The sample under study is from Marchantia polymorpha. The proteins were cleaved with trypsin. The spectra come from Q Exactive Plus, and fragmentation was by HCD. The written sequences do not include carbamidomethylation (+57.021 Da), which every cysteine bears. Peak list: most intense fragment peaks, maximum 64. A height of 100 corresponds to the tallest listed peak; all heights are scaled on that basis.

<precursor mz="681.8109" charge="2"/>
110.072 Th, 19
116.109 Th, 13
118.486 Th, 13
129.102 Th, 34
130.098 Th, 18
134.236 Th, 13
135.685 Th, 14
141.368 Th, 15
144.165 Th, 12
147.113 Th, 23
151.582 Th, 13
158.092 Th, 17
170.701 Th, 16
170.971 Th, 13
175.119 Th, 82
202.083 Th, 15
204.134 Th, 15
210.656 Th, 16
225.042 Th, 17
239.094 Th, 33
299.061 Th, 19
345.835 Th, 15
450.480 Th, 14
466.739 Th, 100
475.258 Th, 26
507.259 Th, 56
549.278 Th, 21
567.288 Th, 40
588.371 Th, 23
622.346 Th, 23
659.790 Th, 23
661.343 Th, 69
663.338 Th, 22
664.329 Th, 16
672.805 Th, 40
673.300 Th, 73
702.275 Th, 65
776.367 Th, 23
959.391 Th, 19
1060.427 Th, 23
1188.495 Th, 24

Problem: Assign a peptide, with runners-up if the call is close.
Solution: SNNDRDWATQR 0.99

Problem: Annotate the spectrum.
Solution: y1-17 = 158.09, y1 = 175.12, b2 = 202.08, y7(2+) = 466.74, y4 = 475.26, y5 = 661.34, precursor-18(2+) = 672.81, precursor-17(2+) = 673.30, b6 = 702.28, y6 = 776.37, b8 = 959.39, b9 = 1060.43, b10 = 1188.50

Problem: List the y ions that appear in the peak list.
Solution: y1, y4, y5, y6 and y7.

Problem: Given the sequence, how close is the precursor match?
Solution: Taking 681.8109 as the calculated m/z, the error equals 0.0 ppm.

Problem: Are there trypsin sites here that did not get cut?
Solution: 1, C-terminal to R5.